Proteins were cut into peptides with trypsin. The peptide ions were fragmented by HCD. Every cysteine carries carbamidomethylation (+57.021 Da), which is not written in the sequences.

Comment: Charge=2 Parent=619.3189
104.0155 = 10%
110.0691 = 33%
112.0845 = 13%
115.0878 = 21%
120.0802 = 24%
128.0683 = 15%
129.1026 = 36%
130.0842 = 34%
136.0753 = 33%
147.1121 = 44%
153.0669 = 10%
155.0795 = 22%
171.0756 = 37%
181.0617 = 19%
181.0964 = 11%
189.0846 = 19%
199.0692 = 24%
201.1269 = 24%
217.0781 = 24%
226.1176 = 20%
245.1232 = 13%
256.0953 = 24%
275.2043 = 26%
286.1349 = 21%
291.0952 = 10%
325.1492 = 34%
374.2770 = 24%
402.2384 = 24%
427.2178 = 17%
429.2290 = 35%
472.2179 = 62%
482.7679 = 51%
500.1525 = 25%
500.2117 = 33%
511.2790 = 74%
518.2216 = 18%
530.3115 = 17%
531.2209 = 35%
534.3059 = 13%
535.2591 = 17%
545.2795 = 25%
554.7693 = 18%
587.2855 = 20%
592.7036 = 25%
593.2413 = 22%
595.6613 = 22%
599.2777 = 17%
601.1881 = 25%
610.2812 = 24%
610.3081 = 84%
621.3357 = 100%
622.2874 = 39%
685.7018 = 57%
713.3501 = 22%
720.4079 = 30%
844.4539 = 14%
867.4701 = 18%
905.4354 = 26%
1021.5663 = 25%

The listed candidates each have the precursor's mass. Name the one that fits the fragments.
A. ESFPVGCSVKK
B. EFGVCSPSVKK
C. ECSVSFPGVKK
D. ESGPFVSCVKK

D, namely ESGPFVSCVKK.

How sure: confident
Identified fragments: 621.3357 = y5, 610.3081 = precursor-H2O++, 511.2790 = y9++, 482.7679 = y8++, 147.1121 = y1, 129.1026 = y1-H2O, 130.0842 = y1-NH3, 500.2117 = b5-H2O, 720.4079 = y6, 275.2043 = y2, 1021.5663 = y9, 374.2770 = y3, 120.0802 = imm. F, 199.0692 = b2-H2O, 217.0781 = b2, 256.0953 = b3-H2O, 155.0795 = int(GP), 189.0846 = a2, 518.2216 = b5, 867.4701 = y7, 599.2777 = b6-H2O, 534.3059 = y4